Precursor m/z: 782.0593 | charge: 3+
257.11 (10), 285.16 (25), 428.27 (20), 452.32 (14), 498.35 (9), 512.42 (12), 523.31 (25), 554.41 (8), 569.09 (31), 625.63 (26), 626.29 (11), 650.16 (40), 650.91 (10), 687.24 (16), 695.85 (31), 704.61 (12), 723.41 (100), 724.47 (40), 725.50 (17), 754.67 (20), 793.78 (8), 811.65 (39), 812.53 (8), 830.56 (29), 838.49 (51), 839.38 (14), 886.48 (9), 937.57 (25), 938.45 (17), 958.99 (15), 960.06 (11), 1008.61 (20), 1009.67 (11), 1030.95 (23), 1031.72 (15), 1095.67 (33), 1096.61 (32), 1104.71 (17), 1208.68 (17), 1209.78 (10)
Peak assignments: 257.11 a(2); 285.16 b(2); 512.42 b(9)++; 569.09 b(10)++; 625.63 b(11)++; 687.24 b(5); 704.61 b(13)++; 723.41 y(7); 724.47 y(7) M+1; 793.78 y(16)++; 811.65 b(15)++; 838.49 y(8); 839.38 y(8) M+1; 886.48 b(8); 937.57 y(9); 938.45 y(9) M+1; 1008.61 y(10); 1009.67 y(10) M+1; 1030.95 y(20)++; 1095.67 y(11); 1208.68 y(12); 1209.78 y(12) M+1
Best candidate: HFTWDAAGHLISAVDPTGGVHR
Assignment confidence: almost certain
Modifications: none | Chemical formula: C105H154N32O30 | Calculated monoisotopic mass: 2343.1509 Da | Share of listed intensity explained: 62% | Cleavages seen: 11 of 21 | Protein's organism: Cutibacterium granulosum | Precursor neutral mass: 2343.156 Da

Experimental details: Origin (species): Cutibacterium granulosum DSM 20700. The protease used was trypsin. MS2 spectra: CID, acquired on Orbitrap Fusion Lumos. Fragment tolerance: 0.5 m/z.